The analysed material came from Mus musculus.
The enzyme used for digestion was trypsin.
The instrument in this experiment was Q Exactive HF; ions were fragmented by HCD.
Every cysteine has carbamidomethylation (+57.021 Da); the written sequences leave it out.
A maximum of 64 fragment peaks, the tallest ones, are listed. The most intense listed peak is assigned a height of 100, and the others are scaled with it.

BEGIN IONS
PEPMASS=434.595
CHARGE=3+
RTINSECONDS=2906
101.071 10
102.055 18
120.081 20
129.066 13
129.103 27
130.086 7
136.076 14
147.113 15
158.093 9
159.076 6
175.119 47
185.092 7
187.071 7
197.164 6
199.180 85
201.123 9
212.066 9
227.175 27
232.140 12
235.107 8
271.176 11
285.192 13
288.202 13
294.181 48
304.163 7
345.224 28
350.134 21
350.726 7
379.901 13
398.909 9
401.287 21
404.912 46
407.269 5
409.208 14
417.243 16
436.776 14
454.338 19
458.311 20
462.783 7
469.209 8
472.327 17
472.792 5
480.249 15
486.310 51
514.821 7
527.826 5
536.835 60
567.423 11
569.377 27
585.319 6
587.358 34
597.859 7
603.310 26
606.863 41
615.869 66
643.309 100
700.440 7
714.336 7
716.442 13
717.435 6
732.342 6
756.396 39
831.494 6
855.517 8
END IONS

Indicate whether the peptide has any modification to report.
None to report.

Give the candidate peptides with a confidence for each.
AGTTVRFPAIIR
Certainty: 99%
Runners-up: n/a

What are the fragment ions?
101.071 a2, 120.081 F immonium, 129.066 b2, 158.093 y1-NH3, 175.119 y1, 271.176 y2-NH3, 285.192 y5++, 288.202 y2, 401.287 y3, 436.776 y7++, 472.327 y4, 486.310 y8++, 527.826 y9-H2O++, 536.835 y9++, 569.377 y5, 587.358 y10++, 606.863 y11-H2O++, 615.869 y11++, 716.442 y6, 855.517 y7-NH3
Probably mixed in: ILYADFK (2+, m/z 435.24): 147.113 y1, 227.175 b2, 294.181 y2, 409.208 y3, 480.249 y4, 643.309 y5, 756.396 y6